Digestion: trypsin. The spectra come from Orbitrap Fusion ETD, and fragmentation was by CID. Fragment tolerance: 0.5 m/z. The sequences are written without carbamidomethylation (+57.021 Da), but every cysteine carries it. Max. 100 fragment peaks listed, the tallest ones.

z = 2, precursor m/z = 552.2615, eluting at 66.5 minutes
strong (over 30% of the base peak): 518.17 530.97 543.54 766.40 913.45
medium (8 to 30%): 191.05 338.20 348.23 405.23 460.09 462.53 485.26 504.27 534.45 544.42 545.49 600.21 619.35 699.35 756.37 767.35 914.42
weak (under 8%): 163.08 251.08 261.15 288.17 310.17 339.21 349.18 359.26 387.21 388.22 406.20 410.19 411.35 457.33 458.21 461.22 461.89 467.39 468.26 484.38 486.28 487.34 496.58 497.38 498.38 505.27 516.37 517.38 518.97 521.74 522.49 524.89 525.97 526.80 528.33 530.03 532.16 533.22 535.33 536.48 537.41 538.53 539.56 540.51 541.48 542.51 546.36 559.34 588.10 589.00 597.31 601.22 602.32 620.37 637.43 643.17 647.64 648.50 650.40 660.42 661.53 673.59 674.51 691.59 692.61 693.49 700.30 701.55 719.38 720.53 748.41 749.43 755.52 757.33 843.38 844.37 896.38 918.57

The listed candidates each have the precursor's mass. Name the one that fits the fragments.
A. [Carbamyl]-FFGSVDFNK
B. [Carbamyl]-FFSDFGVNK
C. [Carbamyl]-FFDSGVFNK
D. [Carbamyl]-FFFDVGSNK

D fits best. How many b and y ions does each candidate match? 7 for A, 8 for B, 9 for C and 16 for D.

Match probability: 0.90
Peaks accounted for: {"543.54": "p-18(2+)", "766.40": "y_7", "913.45": "y_8", "405.23": "y_4", "338.20": "b_2", "699.35": "b_5", "619.35": "y_6", "756.37": "b_6", "348.23": "y_3", "914.42": "y_8+i", "485.26": "b_3", "191.05": "b_1", "767.35": "y_7+i", "600.21": "b_4", "504.27": "y_5", "700.30": "b_5+i", "757.33": "b_6+i", "163.08": "a_1", "620.37": "y_6+i", "843.38": "b_7", "601.22": "b_4+i", "261.15": "y_2", "749.43": "y_7-17", "406.20": "y_4+i", "844.37": "b_7+i", "505.27": "y_5+i"}